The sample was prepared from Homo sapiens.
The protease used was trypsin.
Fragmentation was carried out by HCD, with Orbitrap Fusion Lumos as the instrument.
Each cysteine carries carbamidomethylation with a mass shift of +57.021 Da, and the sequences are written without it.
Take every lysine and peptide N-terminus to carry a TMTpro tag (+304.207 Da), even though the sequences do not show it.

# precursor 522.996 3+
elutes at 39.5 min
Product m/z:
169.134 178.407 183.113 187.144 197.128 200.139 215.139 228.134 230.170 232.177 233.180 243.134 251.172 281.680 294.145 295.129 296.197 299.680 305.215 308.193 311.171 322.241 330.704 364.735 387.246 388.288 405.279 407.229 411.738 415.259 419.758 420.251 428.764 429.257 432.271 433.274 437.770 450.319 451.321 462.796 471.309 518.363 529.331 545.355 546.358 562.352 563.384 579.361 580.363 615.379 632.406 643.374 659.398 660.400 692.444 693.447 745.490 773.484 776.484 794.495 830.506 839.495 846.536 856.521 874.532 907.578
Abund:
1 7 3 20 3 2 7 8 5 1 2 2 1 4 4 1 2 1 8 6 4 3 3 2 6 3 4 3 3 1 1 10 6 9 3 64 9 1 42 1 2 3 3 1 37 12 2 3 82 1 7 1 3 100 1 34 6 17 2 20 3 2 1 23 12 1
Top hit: QLNITIEK 0.99
Modified residues: only the fixed ones
Molecular formula: C58[13C]14H125N13[15N]4O20
Calculated monoisotopic mass: 1565.9638 Da
Backbone bonds with an ion: 7 of 7
Species: Homo sapiens
Observed mass: 1565.966 Da
Order not shown by the fragments: none
Peaks accounted for: y1 at 451.321; y2 at 580.363; y3 at 693.447; y4 at 794.495; y5 at 907.578; b1 at 433.274; b2 at 546.358; b3 at 660.400; b4 at 773.484; b5 at 874.532; y2-H2O at 562.352; y2-H2O++ at 281.680; y4-H2O at 776.484; b2-NH3 at 529.331; b3-NH3 at 643.374; b5-H2O at 856.521; a1 at 405.279; a2 at 518.363; a3 at 632.406; a4 at 745.490; a5 at 846.536; internal IT-CO at 187.144; internal IT-H2O at 197.128; internal LN-CO at 200.139; internal IT at 215.139; internal LN at 228.134; internal IE at 243.134; tag ion at 305.215